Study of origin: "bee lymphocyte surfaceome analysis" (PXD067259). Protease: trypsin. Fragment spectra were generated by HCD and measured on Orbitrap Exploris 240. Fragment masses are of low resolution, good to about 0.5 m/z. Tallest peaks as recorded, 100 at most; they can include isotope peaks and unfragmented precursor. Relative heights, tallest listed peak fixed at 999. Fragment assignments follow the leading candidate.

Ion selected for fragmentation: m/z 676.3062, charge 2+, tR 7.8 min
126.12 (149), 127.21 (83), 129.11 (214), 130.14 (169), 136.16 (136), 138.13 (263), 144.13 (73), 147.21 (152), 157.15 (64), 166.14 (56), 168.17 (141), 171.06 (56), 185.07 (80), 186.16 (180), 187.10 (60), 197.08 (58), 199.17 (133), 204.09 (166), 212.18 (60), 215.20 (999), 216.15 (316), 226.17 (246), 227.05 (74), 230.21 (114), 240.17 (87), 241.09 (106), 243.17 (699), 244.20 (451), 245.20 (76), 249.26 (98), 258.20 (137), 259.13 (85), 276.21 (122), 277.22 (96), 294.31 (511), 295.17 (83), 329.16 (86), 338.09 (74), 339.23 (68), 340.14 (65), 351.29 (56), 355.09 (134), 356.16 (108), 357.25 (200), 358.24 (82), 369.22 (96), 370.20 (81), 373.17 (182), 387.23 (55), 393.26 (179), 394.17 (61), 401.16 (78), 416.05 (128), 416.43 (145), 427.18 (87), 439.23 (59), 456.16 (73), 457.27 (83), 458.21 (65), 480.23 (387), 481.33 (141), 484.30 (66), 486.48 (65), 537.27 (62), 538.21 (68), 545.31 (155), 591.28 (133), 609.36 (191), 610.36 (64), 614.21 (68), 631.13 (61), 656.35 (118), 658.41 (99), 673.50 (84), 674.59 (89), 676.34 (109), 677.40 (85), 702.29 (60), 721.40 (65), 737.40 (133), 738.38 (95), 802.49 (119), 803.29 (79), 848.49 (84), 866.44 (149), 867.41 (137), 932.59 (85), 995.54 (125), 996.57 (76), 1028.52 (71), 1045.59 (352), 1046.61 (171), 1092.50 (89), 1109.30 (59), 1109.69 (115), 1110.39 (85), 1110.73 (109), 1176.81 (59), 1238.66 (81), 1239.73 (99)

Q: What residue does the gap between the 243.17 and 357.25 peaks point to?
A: The gap amounts to 114.08; the matching residue is asparagine (N) at residue mass 114.04.

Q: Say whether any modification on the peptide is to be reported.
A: Yes, record oxidation on M10.

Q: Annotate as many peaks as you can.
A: 215.20 (a2), 243.17 (b2), 294.31 (y2), 480.23 (y4), 129.11 (y1-H2O), 357.25 (b3), 609.36 (y5), 393.26 (y3), 147.21 (y1), 866.44 (y7), 481.33 (y4 iso1), 737.40 (y6), 995.54 (y8), 276.21 (y2-H2O), 369.22 (y6++), 1092.50 (y9-NH3), 329.16 (a3), 1238.66 (y10), 996.57 (y8 iso1), 610.36 (y5 iso1), 394.17 (y3 iso1)

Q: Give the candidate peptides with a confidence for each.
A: IENEEQESVM[Oxidation]K
Confidence in the match: very high